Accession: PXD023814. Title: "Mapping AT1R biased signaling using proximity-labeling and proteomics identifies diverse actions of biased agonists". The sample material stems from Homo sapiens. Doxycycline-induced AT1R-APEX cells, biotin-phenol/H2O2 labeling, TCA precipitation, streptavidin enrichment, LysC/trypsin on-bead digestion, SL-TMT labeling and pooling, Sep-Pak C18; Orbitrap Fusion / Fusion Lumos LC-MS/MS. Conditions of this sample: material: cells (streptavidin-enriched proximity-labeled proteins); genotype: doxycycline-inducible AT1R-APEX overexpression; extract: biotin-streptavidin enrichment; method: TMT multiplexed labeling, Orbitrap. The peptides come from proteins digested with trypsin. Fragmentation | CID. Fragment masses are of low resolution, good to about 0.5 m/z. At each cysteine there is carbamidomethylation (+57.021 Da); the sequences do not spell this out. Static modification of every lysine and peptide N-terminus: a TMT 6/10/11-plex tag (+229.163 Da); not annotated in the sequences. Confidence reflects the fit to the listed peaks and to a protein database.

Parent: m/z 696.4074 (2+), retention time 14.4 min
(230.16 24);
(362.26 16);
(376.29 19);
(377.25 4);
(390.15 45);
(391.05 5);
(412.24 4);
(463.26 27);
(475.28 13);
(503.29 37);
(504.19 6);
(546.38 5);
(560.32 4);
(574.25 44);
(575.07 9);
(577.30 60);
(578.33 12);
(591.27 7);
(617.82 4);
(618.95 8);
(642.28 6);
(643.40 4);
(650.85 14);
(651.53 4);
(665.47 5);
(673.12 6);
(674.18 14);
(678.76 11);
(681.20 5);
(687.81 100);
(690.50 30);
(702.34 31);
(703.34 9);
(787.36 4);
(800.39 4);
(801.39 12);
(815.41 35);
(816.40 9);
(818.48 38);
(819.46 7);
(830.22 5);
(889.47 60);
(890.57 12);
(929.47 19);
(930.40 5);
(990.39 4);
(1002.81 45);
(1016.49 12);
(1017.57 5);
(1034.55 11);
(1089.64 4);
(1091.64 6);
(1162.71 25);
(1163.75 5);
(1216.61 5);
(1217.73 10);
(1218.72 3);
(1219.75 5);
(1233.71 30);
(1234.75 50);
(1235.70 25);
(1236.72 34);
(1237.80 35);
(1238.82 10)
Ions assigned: 362.26 -> a1, 376.29 -> y1, 377.25 -> y1 M+1, 390.15 -> b1, 391.05 -> b1 M+1, 463.26 -> y2, 475.28 -> a2, 503.29 -> b2, 504.19 -> b2 M+1, 546.38 -> a3, 560.32 -> y3-NH3, 574.25 -> b3, 575.07 -> b3 M+1, 577.30 -> y3, 578.33 -> y3 M+1, 687.81 -> precursor-H2O++, 690.50 -> y4, 702.34 -> b4, 703.34 -> b4 M+1, 787.36 -> a5, 800.39 -> y5-H2O, 801.39 -> y5-NH3, 815.41 -> b5, 816.40 -> b5 M+1, 818.48 -> y5, 819.46 -> y5 M+1, 889.47 -> y6, 890.57 -> y6 M+1, 929.47 -> b6, 930.40 -> b6 M+1, 1016.49 -> b7, 1017.57 -> b7 M+1
Top hit: CLAQINSK
How sure: 99%
Lower-ranked matches: none in contention
Elemental formula: C54[13C]8H108N14[15N]2O17S; Share of listed intensity explained: 62%; Bonds covered: 7 of 7; Protein match: Cationic amino acid transporter 2 (SLC7A2, P52569); Protein positions: 376-383; Order not fixed by the main ion series: none